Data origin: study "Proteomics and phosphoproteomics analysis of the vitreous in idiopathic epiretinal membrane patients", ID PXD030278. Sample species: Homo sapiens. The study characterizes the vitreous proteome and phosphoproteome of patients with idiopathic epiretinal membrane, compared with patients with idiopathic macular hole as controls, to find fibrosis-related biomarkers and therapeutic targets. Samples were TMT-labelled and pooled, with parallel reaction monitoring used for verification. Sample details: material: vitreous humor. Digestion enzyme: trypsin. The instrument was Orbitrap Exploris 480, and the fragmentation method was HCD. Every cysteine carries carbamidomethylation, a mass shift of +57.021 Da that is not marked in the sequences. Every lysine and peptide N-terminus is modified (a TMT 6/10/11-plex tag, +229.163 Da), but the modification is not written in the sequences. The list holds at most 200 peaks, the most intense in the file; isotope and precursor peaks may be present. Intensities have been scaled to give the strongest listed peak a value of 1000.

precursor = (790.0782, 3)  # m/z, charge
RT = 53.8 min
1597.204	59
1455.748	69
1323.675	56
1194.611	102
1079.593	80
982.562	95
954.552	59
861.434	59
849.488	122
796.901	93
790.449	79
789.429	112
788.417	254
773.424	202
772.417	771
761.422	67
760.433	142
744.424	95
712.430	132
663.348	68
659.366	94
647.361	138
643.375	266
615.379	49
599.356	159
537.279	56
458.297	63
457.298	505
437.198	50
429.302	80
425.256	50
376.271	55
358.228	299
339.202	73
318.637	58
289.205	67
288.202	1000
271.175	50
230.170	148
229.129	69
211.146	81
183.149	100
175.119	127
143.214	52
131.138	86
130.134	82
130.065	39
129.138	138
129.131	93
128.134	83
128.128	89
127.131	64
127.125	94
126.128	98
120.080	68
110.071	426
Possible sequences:
  QVWEPLQDTEHLIM(+15.99)DLR (prob. 95%)
Precursor error: +1.3 ppm
Cleavages seen: 10 of 16
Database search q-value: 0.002
From protein: Retinol-binding protein 3 (RBP3, P10745)
Protein positions: 463-479
Neutral mass: 2367.213 Da
Peak annotations:
110.071,imm H
126.128,reporter
127.125,reporter
127.131,reporter
128.128,reporter
128.134,reporter
129.131,reporter
129.138,reporter
130.134,reporter
131.138,reporter
175.119,y1
183.149,int(PL-CO)
211.146,int(PL)
230.170,intact tag
271.175,y2-NH3
288.202,y2
289.205,y2 isotope
339.202,int(PLQ)
358.228,b1
429.302,a2
457.298,b2
615.379,a3
643.375,b3
663.348,y5
744.424,a4
772.417,b4
773.424,b4 isotope
796.901,b11²⁺
849.488,y7-CH4SO
982.562,b6
1194.611,y10-CH4SO
1455.748,b10